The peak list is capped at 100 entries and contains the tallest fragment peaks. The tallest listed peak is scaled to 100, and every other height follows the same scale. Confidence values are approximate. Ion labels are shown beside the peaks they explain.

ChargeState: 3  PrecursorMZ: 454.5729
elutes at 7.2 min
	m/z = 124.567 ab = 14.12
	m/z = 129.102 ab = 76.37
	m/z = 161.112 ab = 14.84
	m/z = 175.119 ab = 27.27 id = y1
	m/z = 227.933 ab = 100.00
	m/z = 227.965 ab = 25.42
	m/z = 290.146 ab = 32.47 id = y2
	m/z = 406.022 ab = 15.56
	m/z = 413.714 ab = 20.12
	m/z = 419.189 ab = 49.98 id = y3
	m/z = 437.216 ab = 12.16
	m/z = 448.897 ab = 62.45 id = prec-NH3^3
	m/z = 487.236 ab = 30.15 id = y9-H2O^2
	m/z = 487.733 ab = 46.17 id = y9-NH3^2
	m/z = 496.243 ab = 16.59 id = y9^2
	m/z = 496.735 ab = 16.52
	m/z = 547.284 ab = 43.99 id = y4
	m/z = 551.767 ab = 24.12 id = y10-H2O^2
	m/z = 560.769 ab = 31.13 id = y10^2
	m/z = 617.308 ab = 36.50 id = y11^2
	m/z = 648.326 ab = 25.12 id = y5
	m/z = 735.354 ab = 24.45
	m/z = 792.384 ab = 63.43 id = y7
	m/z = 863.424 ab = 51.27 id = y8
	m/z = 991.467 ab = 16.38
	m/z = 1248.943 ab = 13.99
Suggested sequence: KLEQAGSTKEDR [99%]
Modifications: none
Elemental formula: C55H96N18O22
Calculated monoisotopic mass: 1360.6947 Da
Mass error: +1.6 ppm
Neutral mass: 1360.697 Da
Order taken from the database: G6-S7

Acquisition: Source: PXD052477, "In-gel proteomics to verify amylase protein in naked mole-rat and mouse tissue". The study covers Mus musculus and Heterocephalus glaber. Recorded for this sample: extract: in-gel tryptic digest. The protein sample was treated with trypsin for digestion. Fragment spectra were generated by HCD and measured on Orbitrap Exploris 480.